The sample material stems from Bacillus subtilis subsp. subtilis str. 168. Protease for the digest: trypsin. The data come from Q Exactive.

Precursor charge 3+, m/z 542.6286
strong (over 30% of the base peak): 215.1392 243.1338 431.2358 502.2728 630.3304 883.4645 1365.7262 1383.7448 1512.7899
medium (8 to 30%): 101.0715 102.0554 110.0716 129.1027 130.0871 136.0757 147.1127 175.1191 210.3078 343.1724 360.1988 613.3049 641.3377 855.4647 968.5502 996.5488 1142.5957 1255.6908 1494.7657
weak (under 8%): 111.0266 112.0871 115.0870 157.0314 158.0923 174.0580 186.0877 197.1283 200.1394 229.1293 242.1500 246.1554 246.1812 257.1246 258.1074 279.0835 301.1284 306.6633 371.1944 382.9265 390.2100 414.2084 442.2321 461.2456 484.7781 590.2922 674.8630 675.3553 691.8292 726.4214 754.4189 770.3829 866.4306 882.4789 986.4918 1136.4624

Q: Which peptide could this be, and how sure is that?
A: IEQLRENIQAANAR, 99%

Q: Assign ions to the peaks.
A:
101.07,immonium Q
102.06,immonium E
112.09,immonium R-NH3
158.09,y1-NH3
175.12,y1
186.09,internal-AN
215.14,a2
229.13,y2-NH3
242.15,internal-QL
243.13,b2
246.16,y2
257.12,internal-AAN
258.11,internal-EQ
343.17,y3-NH3
360.20,y3
371.19,b3
414.21,y4-NH3
431.24,y4
442.23,b7++
502.27,y5
613.30,y6-NH3
630.33,y6
855.46,a7
866.43,b7-NH3
883.46,b7
968.55,a8
986.49,y9
996.55,b8
1142.60,y10
1255.69,y11
1365.73,y12-H2O
1383.74,y12
1494.77,y13-H2O
1512.79,y13